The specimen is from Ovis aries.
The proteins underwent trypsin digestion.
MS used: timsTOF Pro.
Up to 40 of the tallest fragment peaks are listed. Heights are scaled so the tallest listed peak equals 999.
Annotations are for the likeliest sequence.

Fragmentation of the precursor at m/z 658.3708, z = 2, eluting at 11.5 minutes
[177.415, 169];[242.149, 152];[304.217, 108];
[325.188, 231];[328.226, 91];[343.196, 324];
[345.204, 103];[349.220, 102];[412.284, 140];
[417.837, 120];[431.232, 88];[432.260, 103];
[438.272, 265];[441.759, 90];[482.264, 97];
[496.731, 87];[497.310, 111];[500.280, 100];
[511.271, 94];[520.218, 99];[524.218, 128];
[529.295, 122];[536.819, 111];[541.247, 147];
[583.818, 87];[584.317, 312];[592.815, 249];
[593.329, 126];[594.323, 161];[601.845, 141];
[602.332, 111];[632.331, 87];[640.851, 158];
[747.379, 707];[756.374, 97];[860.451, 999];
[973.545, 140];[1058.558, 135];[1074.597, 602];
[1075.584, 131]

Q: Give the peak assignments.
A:
| m/z | ion |
|---|---|
| 432.26 | y(3) |
| 747.38 | y(6) |
| 860.45 | y(7) |
| 973.55 | y(8) |
| 1074.60 | y(9) |
| 242.15 | b(2) |
| 343.20 | b(3) |
| 529.30 | y(9)-17(2+) |
| 592.82 | y(10)-18(2+) |
| 325.19 | b(3)-18 |
| 438.27 | b(4)-18 |
| 328.23 | TIL internal |

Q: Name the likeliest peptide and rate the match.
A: LQTILSNNEKR
Probability correct: 99%

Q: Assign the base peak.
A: The ion at m/z 860.451 is y(7), corresponding to the last 7 residues (LSNNEKR), charge 1+.

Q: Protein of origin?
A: Ganglioside GM2 activator (GM2A, A0AC11DIQ8), residues 170 to 180 (not unique: other genes encoding it, 1).

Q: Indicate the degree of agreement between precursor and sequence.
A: By calculation the m/z is 658.3701, which means an error of +1.1 ppm.